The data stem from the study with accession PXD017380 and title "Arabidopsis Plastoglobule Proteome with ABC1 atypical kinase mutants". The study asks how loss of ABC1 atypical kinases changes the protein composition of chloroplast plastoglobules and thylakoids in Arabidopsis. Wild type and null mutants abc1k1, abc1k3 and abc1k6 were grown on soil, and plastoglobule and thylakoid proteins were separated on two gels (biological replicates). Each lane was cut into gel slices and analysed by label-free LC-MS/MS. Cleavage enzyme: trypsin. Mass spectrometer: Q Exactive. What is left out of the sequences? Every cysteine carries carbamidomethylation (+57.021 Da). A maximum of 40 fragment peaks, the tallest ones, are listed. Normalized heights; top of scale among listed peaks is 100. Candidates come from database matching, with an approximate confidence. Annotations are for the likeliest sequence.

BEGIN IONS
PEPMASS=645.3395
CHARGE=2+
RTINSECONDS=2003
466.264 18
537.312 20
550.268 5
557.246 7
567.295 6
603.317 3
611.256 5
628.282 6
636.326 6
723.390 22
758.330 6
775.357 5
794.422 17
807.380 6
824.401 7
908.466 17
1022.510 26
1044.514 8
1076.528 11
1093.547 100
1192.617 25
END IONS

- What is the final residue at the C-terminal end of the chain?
  Lysine, K.

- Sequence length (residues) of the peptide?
  Residues: 12.

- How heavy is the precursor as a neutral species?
  (m/z − 1.00728) × 2 = 1288.664 Da.

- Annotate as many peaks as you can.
  y4	466.264
y5 +A	537.312
y6 +W	723.390
y7 +A	794.422
y8 +N	908.466
y9 +N	1022.510
y10 +A	1093.547
y11 +V	1192.617
b6	567.295
b8 +WA	824.401
y10-NH3	1076.528
b6-NH3	550.268
b8-NH3	807.380
precursor-H2O^2+	636.326

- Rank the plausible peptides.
  PVANNAWAFATK
Estimated confidence: confident, 99%

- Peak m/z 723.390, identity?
  m/z 723.390 is y6: the last 6 residues (WAFATK), charge 1+.